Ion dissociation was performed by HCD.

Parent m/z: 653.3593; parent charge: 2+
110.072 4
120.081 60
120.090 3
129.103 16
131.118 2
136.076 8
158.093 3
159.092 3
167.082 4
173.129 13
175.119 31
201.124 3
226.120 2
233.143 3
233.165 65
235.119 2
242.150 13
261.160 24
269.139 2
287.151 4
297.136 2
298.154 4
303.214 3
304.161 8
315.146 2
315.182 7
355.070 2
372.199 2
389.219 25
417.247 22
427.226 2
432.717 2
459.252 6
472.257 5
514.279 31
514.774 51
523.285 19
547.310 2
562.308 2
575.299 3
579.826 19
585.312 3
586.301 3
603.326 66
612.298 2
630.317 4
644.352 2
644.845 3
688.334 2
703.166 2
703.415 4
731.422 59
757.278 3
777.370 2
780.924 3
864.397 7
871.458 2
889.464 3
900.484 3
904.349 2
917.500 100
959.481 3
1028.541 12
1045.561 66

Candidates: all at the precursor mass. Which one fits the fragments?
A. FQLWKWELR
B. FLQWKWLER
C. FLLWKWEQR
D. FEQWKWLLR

The answer is B.

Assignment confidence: 0.99
Peak labels: 120.081 immonium F | 158.093 y1-NH3+ | 159.092 immonium W | 175.119 y1+ | 233.165 a2+ | 242.150 internal LQ | 261.160 b2+ | 287.151 internal QW-CO | 304.161 y2+ | 315.146 internal QW | 315.182 internal WK | 389.219 b3+ | 417.247 y3+ | 459.252 y6++ | 514.279 y7-H2O++ | 514.774 y7-NH3++ | 523.285 y7++ | 575.299 b4+ | 579.826 y8++ | 585.312 y4-H2O+ | 586.301 y4-NH3+ | 603.326 y4+ | 644.352 p-H2O++ | 644.845 p-NH3++ | 731.422 y5+ | 871.458 b6-H2O+ | 917.500 y6+ | 1028.541 y7-NH3+ | 1045.561 y7+